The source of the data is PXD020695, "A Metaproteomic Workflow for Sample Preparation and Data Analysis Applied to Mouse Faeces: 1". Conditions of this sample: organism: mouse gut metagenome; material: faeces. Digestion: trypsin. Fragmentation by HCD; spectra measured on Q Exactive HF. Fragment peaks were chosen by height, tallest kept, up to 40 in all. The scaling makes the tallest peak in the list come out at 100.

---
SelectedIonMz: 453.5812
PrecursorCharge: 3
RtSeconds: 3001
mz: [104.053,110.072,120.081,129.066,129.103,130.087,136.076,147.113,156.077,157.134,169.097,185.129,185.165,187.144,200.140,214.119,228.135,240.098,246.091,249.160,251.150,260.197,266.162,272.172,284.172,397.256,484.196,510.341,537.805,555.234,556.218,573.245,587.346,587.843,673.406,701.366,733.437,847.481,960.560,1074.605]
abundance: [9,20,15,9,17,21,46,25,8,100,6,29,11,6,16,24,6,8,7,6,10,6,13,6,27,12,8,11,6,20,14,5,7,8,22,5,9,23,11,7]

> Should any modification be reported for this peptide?
No.

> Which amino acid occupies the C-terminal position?
K (lysine).

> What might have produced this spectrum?
QQMNALYIIHK
How sure: 0.99
Not ruled out: -

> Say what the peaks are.
147.11 -> y1; 284.17 -> y2; 397.26 -> y3; 510.34 -> y4; 673.41 -> y5; 573.25 -> b5; 129.10 -> y1-18; 130.09 -> y1-17; 266.16 -> y2-18; 240.10 -> b2-17; 484.20 -> b4-18; 555.23 -> b5-18; 556.22 -> b5-17; 157.13 -> AL-28 internal; 185.13 -> AL internal; 246.09 -> MN internal; 251.15 -> IH internal; 104.05 -> M immonium; 110.07 -> H immonium; 136.08 -> Y immonium

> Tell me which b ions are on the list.
b5.

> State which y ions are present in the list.
y1, y2, y3, y4 and y5.

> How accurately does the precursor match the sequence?
The theoretical value, m/z 453.5798, yields a relative error of +3.0 ppm.